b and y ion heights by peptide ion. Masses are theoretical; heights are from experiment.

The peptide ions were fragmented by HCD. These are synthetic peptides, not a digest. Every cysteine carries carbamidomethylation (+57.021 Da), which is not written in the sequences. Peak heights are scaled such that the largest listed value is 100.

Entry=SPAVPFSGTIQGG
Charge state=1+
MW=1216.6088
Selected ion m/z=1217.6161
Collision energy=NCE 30
# m/e | height | annotation
185.092 | 4 | b2
256.129 | 31 | b3
355.198 | 17 | b4
374.203 | 4 | y4
452.250 | 3 | b5
532.273 | 4 | y6
599.319 | 4 | b6
619.305 | 10 | y7
686.351 | 3 | b7
743.372 | 3 | b8
766.373 | 4 | y8
863.426 | 100 | y9
962.494 | 8 | y10

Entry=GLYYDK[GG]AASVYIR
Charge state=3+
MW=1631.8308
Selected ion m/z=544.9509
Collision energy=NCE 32
# m/e | height | annotation
171.113 | 18 | b2
175.119 | 19 | y1
275.671 | 2 | y4(2+)
288.203 | 13 | y2
334.176 | 11 | b3
451.266 | 72 | y3
511.293 | 13 | y8(2+)
550.335 | 34 | y4
568.807 | 6 | y9(2+)
637.367 | 100 | y5
650.338 | 12 | y10(2+)
708.404 | 81 | y6
731.870 | 9 | y11(2+)
779.441 | 73 | y7
854.404 | 2 | b6
925.441 | 4 | b7
996.479 | 2 | b8
1021.579 | 11 | y8
1083.510 | 2 | b9
1136.606 | 20 | y9

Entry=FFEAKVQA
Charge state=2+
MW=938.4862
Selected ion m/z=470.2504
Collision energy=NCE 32
# m/e | height | annotation
218.114 | 28 | y2
295.144 | 35 | b2
317.182 | 19 | y3
424.187 | 14 | b3
445.277 | 48 | y4
495.224 | 6 | b4
516.314 | 68 | y5
645.357 | 100 | y6
792.425 | 29 | y7

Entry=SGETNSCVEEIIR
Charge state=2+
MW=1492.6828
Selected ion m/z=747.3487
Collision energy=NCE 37
# m/e | height | annotation
145.061 | 43 | b2
175.119 | 55 | y1
274.103 | 34 | b3
288.203 | 24 | y2
375.151 | 12 | b4
401.287 | 34 | y3
459.739 | 2 | y7(2+)
489.194 | 3 | b5
530.330 | 47 | y4
576.226 | 3 | b6
659.372 | 77 | y5
758.441 | 64 | y6
918.471 | 77 | y7
1005.503 | 100 | y8
1119.546 | 65 | y9
1220.594 | 33 | y10
1349.637 | 2 | y11

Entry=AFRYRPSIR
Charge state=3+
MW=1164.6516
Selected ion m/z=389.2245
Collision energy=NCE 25
# m/e | height | annotation
175.119 | 46 | y1
219.113 | 10 | b2
236.648 | 25 | y4(2+)
288.203 | 6 | y2
314.698 | 6 | y5(2+)
347.693 | 92 | b5(2+)
375.214 | 34 | b3
375.235 | 6 | y3
396.230 | 51 | y6(2+)
439.735 | 24 | b7(2+)
472.288 | 100 | y4
474.280 | 4 | y7(2+)
496.277 | 24 | b8(2+)
538.277 | 3 | b4
547.815 | 3 | y8(2+)

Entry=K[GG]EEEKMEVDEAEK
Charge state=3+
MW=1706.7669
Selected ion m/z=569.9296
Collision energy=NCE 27
# m/e | height | annotation
147.113 | 90 | y1
276.155 | 49 | y2
345.669 | 7 | y6(2+)
347.193 | 53 | y3
372.188 | 26 | b2
379.688 | 8 | b5(2+)
475.710 | 22 | y8(2+)
476.235 | 36 | y4
501.230 | 26 | b3
509.729 | 60 | b7(2+)
539.758 | 34 | y9(2+)
559.263 | 34 | b8(2+)
591.262 | 100 | y5
604.279 | 39 | y10(2+)
616.777 | 29 | b9(2+)
630.273 | 32 | b4
668.800 | 82 | y11(2+)
681.298 | 26 | b10(2+)
690.330 | 88 | y6
716.817 | 34 | b11(2+)
733.322 | 79 | y12(2+)
758.368 | 31 | b5
781.338 | 20 | b12(2+)
819.373 | 90 | y7
889.408 | 14 | b6
950.414 | 32 | y8
1018.451 | 17 | b7

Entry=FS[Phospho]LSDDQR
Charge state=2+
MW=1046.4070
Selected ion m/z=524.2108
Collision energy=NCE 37
# m/e | height | annotation
175.119 | 13 | y1
303.178 | 100 | y2
315.074 | 4 | b2
418.204 | 19 | y3
533.231 | 12 | y4
620.263 | 56 | y5
733.348 | 13 | y6
900.346 | 1 | y7